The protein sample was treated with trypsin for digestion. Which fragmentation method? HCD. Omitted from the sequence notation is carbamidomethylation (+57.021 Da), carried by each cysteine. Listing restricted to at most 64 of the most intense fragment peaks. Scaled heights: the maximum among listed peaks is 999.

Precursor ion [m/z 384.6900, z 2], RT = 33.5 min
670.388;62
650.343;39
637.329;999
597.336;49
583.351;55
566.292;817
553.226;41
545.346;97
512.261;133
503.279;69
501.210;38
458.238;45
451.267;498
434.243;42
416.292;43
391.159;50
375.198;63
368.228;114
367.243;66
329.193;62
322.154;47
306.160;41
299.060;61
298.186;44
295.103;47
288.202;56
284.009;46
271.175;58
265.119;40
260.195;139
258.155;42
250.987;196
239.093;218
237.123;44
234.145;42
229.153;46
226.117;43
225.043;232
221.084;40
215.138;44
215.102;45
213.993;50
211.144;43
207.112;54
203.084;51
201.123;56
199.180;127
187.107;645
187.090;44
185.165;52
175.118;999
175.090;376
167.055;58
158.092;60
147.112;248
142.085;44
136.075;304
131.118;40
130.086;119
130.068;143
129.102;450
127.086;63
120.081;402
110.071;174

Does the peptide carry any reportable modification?
None.

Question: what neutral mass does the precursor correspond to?
Neutral mass = 2 × (m/z − 1.00728) = 767.365 Da.

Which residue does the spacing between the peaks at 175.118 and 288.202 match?
The observed gap, 113.084, agrees with the residue mass of leucine or isoleucine (L/I), 113.084.

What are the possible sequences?
MADYLR
Estimated confidence: secure

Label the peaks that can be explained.
- imm(Y), 136.075
- y(1)-NH3, 158.092
- a(2), 175.090
- y(1), 175.118
- b(2), 203.084
- y(2)-NH3, 271.175
- y(2), 288.202
- y(3)-NH3, 434.243
- y(3), 451.267
- y(4), 566.292
- y(5), 637.329

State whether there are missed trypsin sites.
Zero.